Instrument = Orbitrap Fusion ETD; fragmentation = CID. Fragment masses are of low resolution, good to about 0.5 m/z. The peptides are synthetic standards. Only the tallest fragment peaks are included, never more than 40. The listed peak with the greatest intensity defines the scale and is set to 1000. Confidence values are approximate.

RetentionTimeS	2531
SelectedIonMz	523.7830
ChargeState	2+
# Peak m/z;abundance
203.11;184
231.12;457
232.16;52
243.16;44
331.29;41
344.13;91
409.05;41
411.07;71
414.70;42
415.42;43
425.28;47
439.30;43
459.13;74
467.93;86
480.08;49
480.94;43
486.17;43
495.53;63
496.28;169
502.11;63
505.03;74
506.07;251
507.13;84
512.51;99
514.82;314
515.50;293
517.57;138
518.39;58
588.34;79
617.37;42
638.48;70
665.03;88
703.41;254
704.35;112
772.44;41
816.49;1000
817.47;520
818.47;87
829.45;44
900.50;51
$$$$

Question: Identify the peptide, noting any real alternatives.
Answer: TELDAWLAK
Certainty: near certain

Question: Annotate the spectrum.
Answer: 331.29 [y3], 588.34 [y5], 703.41 [y6], 816.49 [y7], 231.12 [b2], 344.13 [b3], 459.13 [b4], 829.45 [b7], 900.50 [b8], 203.11 [a2], 514.82 [precursor-H2O 2+], 704.35 [y6 isotope], 817.47 [y7 isotope]